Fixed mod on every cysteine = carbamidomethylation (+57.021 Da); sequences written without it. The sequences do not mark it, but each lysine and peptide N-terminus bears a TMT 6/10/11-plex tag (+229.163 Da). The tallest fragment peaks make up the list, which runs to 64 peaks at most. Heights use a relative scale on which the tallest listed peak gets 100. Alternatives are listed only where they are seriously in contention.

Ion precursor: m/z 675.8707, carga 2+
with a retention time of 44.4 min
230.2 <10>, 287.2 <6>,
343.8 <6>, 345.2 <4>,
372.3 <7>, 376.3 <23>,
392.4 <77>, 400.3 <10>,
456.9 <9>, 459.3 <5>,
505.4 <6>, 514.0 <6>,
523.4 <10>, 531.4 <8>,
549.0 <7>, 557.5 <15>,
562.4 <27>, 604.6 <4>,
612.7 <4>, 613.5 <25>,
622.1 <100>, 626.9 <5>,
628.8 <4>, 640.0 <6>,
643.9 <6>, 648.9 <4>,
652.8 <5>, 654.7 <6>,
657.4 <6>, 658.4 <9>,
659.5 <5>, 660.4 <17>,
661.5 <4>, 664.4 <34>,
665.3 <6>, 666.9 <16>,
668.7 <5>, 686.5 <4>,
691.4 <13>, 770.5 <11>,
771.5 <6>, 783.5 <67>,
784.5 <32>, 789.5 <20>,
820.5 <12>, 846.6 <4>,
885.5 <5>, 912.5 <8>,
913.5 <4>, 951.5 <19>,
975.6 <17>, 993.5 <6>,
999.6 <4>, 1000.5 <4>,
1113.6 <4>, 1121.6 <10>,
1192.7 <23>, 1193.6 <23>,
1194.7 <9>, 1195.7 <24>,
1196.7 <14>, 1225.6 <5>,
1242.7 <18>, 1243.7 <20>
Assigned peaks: {"562.4": "y3", "376.3": "y1", "789.5": "b5", "951.5": "y6", "975.6": "b7", "660.4": "b4", "666.9": "precursor-H2O++", "691.4": "y4", "820.5": "y5", "400.3": "b2", "531.4": "b3", "372.3": "a2", "505.4": "y2", "287.2": "b1", "846.6": "b6", "661.5": "b4 13C"}
Assignment: GLMEEGEK 0.99
Monoisotopic mass: 1349.7266 Da; Explained intensity: 23%; Bond coverage: 7 of 7; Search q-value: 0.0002; Protein: TATA element modulatory factor (TMF1, P82094); Observed mass: 1349.727 Da

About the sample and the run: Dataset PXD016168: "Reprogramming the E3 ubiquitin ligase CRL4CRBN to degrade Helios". The sample analysed here came from Homo sapiens. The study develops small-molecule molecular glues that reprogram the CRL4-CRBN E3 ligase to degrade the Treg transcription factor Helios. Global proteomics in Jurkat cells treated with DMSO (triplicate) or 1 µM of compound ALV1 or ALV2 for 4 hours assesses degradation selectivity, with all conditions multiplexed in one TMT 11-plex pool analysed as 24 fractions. Experimental condition: run type: fraction series; strain: Jurkat; material: cells; health: T-cell acute lymphoblastic leukemia cell line; time: 4 hours; tmt channels: vehicle (DMSO) x3, ALV1 1 µM, ALV2 1 µM; fraction: 22. The sample was digested using trypsin. Instrument: Orbitrap Fusion Lumos (fragmentation by CID). Low-resolution MS/MS; allow 0.5 m/z on fragment masses.